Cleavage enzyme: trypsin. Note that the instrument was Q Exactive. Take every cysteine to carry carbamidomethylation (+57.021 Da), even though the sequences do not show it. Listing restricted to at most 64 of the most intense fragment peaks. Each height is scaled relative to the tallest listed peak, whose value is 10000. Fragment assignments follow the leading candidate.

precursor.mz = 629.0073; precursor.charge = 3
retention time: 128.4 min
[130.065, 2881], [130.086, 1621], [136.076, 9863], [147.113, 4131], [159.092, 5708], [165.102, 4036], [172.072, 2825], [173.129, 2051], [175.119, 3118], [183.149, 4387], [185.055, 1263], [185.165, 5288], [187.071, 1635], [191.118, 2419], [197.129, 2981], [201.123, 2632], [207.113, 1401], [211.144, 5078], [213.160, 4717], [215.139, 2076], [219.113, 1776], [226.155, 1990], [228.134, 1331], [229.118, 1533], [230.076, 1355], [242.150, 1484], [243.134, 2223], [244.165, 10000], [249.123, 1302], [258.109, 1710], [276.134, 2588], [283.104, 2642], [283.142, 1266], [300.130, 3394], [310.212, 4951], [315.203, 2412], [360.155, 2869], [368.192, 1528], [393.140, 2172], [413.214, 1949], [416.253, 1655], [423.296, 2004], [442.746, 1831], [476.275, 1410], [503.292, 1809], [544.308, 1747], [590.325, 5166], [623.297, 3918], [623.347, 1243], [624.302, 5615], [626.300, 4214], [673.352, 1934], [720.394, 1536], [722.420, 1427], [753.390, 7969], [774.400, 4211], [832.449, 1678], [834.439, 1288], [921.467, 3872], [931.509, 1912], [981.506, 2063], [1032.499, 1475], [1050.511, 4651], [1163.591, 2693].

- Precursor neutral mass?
  The expression (m/z − 1.00728) × 3 evaluates to 1884.000 Da.

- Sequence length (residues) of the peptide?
  Residues: 17.

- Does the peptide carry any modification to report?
  None to report.

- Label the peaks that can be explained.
  147.113	y1
244.165	y2
315.203	y3
416.253	y4
544.308	y5
673.352	y6
774.400	y7
921.467	y8
1050.511	y9
1163.591	y10
172.072	b2
300.130	b3
413.214	b4
623.347	b6
722.420	b7
130.086	y1-NH3
226.155	y2-H2O
1032.499	y9-H2O
283.104	b3-NH3
310.212	internal PLV
423.296	internal LPLV

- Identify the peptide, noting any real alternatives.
  - GNQLPLVIEFTEQTAPK	confident

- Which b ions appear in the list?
  b2, b3, b4, b6 and b7.